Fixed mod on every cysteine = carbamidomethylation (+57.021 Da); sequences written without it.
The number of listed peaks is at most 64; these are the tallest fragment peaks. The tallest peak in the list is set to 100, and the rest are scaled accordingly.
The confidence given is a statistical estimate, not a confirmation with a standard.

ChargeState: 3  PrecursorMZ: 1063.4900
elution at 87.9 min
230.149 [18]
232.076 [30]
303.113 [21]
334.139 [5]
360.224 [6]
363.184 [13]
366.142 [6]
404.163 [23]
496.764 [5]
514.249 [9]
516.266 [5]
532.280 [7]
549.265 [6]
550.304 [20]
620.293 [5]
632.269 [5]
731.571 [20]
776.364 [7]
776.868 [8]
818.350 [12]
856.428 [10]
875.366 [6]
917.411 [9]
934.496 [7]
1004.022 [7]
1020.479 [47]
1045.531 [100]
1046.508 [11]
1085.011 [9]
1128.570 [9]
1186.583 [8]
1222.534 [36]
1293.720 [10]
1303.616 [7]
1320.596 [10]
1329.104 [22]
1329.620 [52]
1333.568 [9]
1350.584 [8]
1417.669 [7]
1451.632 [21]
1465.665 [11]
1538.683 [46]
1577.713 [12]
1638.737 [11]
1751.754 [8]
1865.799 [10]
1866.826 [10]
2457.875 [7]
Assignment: ACATKPEELSVHNNVSTQSN(+0.98)GSQQAWGMR
Probability: 0.99
Could also be: none found
Calculated monoisotopic mass: 3187.4411 Da | Error: +2.2 ppm | Intensity explained: 50% | Protein match: Band 4.1-like protein 5 (EPB41L5, Q9HCM4) | Precursor neutral mass: 3187.448 Da
Fragment annotation: [(230.149, "int TK"), (232.076, "b2"), (303.113, "b3"), (363.184, "y3"), (404.163, "b4"), (514.249, "b5-H2O"), (549.265, "y4"), (620.293, "y5"), (776.364, "b14(2+)"), (776.868, "b14(2+) M+1"), (1020.479, "y9"), (1085.011, "b20(2+)"), (1186.583, "b11"), (1222.534, "y11"), (1320.596, "b25(2+)"), (1329.104, "y24(2+)"), (1333.568, "y12-NH3"), (1350.584, "y12"), (1451.632, "y13"), (1538.683, "y14"), (1751.754, "y16"), (1865.799, "y17")]

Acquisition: Source species: Homo sapiens. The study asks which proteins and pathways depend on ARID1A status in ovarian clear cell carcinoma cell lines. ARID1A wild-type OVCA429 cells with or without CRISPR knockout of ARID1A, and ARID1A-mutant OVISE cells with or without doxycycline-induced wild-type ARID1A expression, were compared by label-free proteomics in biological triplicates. Sample details: strain: OVISE; material: cultured cells; genotype: ARID1A mutant with tet-inducible wild-type ARID1A; treatment: vehicle (DMSO); time: 96 h; medium: RPMI 1640 with 10% fetal calf serum. Proteolytic enzyme: trypsin. The technique used to fragment the peptides was HCD.